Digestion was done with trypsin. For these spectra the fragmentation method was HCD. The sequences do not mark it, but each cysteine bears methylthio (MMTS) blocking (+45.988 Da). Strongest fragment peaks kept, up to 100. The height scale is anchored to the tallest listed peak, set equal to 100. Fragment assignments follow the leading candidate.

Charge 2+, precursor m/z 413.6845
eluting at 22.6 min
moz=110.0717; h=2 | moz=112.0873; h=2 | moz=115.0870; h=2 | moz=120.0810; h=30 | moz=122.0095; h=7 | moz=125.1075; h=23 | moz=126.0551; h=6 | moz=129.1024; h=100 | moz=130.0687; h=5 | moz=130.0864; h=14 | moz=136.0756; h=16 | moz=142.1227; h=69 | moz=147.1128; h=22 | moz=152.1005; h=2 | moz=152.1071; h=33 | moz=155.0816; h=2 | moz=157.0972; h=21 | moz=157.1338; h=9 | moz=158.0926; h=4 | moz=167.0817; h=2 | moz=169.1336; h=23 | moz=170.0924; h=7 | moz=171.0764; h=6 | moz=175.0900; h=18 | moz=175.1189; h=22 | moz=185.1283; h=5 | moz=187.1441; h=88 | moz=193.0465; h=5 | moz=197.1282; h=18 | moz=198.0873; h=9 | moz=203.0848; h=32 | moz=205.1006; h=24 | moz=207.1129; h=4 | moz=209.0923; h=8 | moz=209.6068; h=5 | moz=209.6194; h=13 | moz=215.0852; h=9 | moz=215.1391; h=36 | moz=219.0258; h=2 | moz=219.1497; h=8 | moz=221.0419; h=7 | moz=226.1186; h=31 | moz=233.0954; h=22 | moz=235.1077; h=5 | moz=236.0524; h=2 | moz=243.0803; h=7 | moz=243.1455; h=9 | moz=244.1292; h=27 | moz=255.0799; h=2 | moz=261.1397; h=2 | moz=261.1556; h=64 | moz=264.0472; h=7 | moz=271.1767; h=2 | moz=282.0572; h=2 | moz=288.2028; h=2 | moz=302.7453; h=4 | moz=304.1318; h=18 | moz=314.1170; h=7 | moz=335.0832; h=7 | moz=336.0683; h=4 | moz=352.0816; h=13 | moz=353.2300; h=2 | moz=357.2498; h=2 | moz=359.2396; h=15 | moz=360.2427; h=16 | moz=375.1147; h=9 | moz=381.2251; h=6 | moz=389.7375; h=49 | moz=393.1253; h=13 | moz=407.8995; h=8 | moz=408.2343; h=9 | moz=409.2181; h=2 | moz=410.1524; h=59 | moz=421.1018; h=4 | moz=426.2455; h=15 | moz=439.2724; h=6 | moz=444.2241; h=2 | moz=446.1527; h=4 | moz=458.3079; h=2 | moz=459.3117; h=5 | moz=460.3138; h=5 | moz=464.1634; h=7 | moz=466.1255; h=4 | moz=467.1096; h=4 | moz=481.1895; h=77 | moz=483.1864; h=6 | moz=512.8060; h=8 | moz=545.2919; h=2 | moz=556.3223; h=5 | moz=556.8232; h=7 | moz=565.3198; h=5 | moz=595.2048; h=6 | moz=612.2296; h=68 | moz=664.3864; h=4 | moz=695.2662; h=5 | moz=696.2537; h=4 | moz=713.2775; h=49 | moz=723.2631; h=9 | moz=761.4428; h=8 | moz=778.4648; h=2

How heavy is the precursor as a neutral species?
The m/z less the proton mass (1.00728), all multiplied by 2, is 825.354 Da.

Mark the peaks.
- 129.10: y_1-H2O
- 130.09: y_1-NH3
- 147.11: y_1
- 187.14: a_2
- 197.13: b_2-H2O
- 215.14: b_2
- 243.15: y_2-H2O
- 244.13: y_2-NH3
- 261.16: y_2
- 304.13: internal-TMA
- 335.08: internal-ACN
- 352.08: internal-MAC
- 393.13: y_3-NH3
- 410.15: y_3
- 464.16: y_4-NH3
- 466.13: internal-MACN
- 481.19: y_4
- 595.20: y_5-NH3
- 612.23: y_5
- 695.27: y_6-H2O
- 696.25: y_6-NH3
- 713.28: y_6

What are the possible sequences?
LTMACNK (almost certain)